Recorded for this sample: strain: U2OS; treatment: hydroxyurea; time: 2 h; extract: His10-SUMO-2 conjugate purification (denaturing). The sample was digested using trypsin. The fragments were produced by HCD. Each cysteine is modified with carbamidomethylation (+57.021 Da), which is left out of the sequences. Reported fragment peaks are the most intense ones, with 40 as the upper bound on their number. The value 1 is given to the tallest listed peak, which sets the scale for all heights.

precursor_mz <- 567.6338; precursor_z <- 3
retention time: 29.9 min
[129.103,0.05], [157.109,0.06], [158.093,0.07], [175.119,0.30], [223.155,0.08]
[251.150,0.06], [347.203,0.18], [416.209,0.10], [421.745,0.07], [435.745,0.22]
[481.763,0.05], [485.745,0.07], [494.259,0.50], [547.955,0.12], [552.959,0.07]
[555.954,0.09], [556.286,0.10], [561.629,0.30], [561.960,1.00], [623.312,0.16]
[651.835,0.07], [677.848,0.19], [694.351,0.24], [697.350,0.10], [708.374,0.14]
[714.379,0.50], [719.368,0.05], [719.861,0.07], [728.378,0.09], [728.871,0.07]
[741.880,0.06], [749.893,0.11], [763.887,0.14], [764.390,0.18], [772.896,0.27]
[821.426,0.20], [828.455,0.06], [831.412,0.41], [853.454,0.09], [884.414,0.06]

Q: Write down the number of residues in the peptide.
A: Length: 14 residues.

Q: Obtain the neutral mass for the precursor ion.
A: 1699.880 Da, the result of (m/z minus 1.00728) times 3.

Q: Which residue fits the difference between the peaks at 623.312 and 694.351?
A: A difference of 71.039 is observed; it matches alanine (A), residue mass 71.037.

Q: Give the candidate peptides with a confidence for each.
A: {"REILSDRHAFETAR": "99%"}

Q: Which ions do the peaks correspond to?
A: 561.960 precursor-17(3+); 714.379 b6; 494.259 y8(2+); 831.412 y7; 175.119 y1; 561.629 precursor-18(3+); 772.896 y13(2+); 694.351 y6; 435.745 b7(2+); 677.848 b11(2+); 764.390 b13(2+) 13C; 347.203 y3; 623.312 y5; 763.887 b13(2+); 708.374 y12(2+); 697.350 b6-17; 416.209 y7(2+); 853.454 b7-17; 728.378 b12(2+); 719.861 b12-17(2+); 485.745 y8-17(2+); 158.093 y1-17; 651.835 y11(2+); 157.109 y1-18; 719.368 b12-18(2+)

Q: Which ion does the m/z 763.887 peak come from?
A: For m/z 763.887, the assignment is b13(2+): the first 13 residues (REILSDRHAFETA), charge 2+.

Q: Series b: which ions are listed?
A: b6, b7, b11, b12 and b13.

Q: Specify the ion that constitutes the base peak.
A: It is precursor-17(3+) at m/z 561.960: the whole peptide after loss of ammonia.